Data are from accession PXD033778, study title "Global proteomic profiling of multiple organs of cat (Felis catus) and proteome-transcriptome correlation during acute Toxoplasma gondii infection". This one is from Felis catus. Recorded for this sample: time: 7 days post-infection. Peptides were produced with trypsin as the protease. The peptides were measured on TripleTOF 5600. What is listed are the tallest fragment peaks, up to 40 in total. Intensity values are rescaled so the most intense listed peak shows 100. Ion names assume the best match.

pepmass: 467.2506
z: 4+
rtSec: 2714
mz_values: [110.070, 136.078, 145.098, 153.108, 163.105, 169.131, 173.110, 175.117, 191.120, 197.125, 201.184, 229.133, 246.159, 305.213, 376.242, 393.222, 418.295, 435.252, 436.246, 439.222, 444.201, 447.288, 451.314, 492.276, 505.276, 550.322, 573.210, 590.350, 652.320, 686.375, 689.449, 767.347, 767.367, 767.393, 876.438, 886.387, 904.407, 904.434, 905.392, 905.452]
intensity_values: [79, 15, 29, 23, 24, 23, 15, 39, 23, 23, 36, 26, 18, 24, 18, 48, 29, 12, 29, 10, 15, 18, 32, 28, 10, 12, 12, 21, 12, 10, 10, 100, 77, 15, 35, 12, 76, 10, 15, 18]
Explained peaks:
175.117	y1+ +R
246.159	y2+ +A
393.222	y3+ +F
550.322	y9++
436.246	b1+ +(itraq8)-M
652.320	b3+ +SE
767.347	b4+ +D
904.407	b5+ +H
229.133	y2-NH3+
505.276	b2-H2O+
886.387	b5-H2O+
169.131	int. PV-CO
197.125	int. PV
110.070	imm. H
Candidates:
1. (itraq8)-MSEDHLLFPVFAR (0.99)
Elemental formula: C79[13C]7H132N21[15N]O22S
Explained intensity: 47%
Bonds covered: 7 of 12
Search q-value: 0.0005
Protein match: Cationic amino acid transporter C-terminal domain-containing protein (SLC7A3, A0ABI7YKW2)
Taxon: Felis catus